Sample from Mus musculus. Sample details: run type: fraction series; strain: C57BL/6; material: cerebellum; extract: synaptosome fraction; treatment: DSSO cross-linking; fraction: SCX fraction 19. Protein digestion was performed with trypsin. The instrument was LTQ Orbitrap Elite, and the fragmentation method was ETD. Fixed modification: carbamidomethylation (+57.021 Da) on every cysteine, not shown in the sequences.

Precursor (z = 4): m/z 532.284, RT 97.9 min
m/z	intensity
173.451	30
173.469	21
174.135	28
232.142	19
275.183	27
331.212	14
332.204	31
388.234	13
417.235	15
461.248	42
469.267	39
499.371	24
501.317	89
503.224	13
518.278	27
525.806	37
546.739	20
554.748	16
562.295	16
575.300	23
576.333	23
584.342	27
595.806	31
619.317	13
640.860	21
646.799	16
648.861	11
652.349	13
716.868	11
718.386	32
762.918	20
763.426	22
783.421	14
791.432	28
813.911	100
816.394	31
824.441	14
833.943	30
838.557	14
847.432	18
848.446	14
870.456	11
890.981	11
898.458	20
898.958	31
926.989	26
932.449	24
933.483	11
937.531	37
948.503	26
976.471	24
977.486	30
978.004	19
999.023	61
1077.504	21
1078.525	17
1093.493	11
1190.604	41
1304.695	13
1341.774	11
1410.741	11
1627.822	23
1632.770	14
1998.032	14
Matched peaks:
ion	m/z
z2	232.142
z3	331.212
z4	388.234
z5	501.317
z8	824.441
z9	937.531
z9^2	469.267
z10^2	525.806
z11^2	576.333
z12^2	640.860
z15^2	783.421
z16^2	833.943
z17^2	898.458
z18^2	926.989
c1	174.135
c2	275.183
c3	332.204
c4	461.248
c5	562.295
c6	619.317
c7	718.386
c8	847.432
c9	976.471
c11	1190.604
c11^2	595.806
c12^2	652.349
c13^2	716.868
c15^2	813.911
c16^2	870.456
c17^2	898.958
c18^2	948.503
c19^2	999.023
Match: RTGETGVEETILEGHLGVTK [0.99]
PTMs: none
Intensity explained: 61%
From protein: Ubiquitin carboxyl-terminal hydrolase 9X (Usp9x, P70398)
Residues whose order the peaks leave open: G14-H15